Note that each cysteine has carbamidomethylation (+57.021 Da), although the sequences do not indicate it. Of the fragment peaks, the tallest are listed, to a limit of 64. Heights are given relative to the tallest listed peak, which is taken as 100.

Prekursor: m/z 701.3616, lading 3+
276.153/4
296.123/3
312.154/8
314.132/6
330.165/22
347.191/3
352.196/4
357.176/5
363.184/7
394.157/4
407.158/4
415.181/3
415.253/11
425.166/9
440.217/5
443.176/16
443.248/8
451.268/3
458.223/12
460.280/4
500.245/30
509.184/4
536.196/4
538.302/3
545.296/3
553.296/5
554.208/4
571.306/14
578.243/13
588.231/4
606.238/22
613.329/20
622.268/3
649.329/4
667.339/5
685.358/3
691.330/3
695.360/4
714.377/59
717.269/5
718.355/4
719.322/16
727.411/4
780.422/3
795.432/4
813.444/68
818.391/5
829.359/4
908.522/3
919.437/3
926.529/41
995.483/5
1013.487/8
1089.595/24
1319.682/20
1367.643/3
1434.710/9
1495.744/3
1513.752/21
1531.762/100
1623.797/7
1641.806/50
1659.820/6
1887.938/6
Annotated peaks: y2 +EK at 276.15, y3 +S at 363.18, y4 +H at 500.25, y5 +L at 613.33, y6 +T at 714.38, y7 +V at 813.44, y8 +I at 926.53, y9 +Y at 1089.60, y9^2+ at 545.30, y11 +TE at 1319.68, y12 +D at 1434.71, y13 +P at 1531.76, y14 +Q at 1659.82, y16 +DL at 1887.94, b3 +LTD at 330.17, b4 +L at 443.25, b5 +Q at 571.31, b9 at 1013.49, y7-H2O at 795.43, y8-H2O at 908.52, y13-H2O at 1513.75, y14-H2O at 1641.81, b3-H2O at 312.15, b5-H2O at 553.30, a4 at 415.25, precursor-H2O^3+ at 695.36, int(PDT-H2O) at 296.12, int(PDT) at 314.13, int(TLH) at 352.20, int(DLQ) at 357.18, int(PDTE) at 443.18, int(VTLH) at 451.27, int(TDLQ) at 458.22, int(DTEY) at 509.18, int(PDTEY) at 606.24, int(PDTEYI) at 719.32
Call: LTDLQPDTEYIVTLHSEK (prob. 99%)
Error: +2.4 ppm | Explained intensity: 84% | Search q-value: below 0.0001 | Measured neutral mass: 2101.063 Da

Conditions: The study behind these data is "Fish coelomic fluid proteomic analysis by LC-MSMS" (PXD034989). For digestion, trypsin was used. Measurements were performed with timsTOF Pro as the instrument.